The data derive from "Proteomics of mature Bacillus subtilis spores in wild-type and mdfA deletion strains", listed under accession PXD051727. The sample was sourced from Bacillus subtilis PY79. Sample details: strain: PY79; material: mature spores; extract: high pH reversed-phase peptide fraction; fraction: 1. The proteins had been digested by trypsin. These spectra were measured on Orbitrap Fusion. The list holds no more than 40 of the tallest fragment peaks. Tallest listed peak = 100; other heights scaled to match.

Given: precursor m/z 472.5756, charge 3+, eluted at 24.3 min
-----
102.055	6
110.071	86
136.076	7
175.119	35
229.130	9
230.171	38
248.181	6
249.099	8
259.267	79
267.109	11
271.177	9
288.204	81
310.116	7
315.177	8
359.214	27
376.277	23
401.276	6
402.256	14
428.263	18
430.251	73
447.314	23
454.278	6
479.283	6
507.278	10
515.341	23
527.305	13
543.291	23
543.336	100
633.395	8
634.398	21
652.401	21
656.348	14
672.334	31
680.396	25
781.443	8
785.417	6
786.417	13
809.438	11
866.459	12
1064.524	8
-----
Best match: (tmt)-EALHEGM(ox)DLR, very strong, 99%
Modified residues: a TMT 6/10/11-plex tag on the N-terminus and oxidation on M7; Calculated mass: 1414.7078 Da; Precursor mass error: -2.0 ppm; Bond coverage: 8 of 9; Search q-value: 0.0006; Source protein: Aldose 1-epimerase (galM, P39840); Position in protein: 216-225; Organism: Bacillus subtilis
Fragment ions:
y1 175.119
y2 288.204
b1 359.214
b2 430.251
b3 543.336
b4 680.396
b5 809.438
b6 866.459
y2-NH3 271.177
y5-CH4SO 543.291
y6-CH4SO 672.334
b8-CH4SO 1064.524
a2 402.256
a3 515.341
a4 652.401
a5 781.443
internal HE-H2O 249.099
internal HE 267.109
immonium E 102.055
immonium H 110.071
intact tag 230.171